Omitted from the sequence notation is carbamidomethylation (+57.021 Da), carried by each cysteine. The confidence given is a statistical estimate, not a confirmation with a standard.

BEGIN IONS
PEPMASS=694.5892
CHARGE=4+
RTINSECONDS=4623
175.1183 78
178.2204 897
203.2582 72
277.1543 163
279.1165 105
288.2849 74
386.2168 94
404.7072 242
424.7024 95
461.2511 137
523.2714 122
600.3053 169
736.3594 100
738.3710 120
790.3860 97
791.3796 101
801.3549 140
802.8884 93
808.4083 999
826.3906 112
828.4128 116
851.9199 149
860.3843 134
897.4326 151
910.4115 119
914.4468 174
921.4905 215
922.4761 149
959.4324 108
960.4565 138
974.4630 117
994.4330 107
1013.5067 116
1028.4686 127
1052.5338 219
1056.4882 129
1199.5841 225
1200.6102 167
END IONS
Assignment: QLK(gg)DNTCVVEFQFMLPTSHPNR
Reliability: 0.90
Also possible: none
PTMs: a diglycine remnant of ubiquitin on K3 | Chemical formula: C120H187N35O37S2 | Calculated monoisotopic mass: 2774.3269 Da | Precursor error: +0.3 ppm | Share of listed intensity explained: 46% | From protein: Acetyl-CoA carboxylase 1 (ACACA, Q13085) | Position in protein: 1170-1191 | Order not fixed by the main ion series: Q1-V8, V9-Q12, P16-S18, P20-N21
Assignments:
808.4083,y7
404.7072,y7^2
1199.5841,y10
1052.5338,y9
921.4905,y8
600.3053,y10^2
851.9199,y14^2
461.2511,y8^2
1056.4882,b8-NH3
523.2714,y4
279.1165,internal FM
791.3796,y7-NH3
790.3860,y7-H2O
386.2168,y3
175.1183,y1

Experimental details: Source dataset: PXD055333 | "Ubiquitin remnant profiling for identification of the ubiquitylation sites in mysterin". Derived from Homo sapiens. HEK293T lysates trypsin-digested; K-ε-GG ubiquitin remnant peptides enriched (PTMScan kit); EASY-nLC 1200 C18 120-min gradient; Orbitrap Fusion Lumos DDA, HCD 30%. The sample: strain: HEK293T; material: cells; genotype: mysterin RZ finger mutant (H4509A) overexpression; extract: K-ε-GG ubiquitin remnant peptide enrichment. Proteins were digested with trypsin. Recorded with HCD fragmentation (instrument: Orbitrap Fusion Lumos).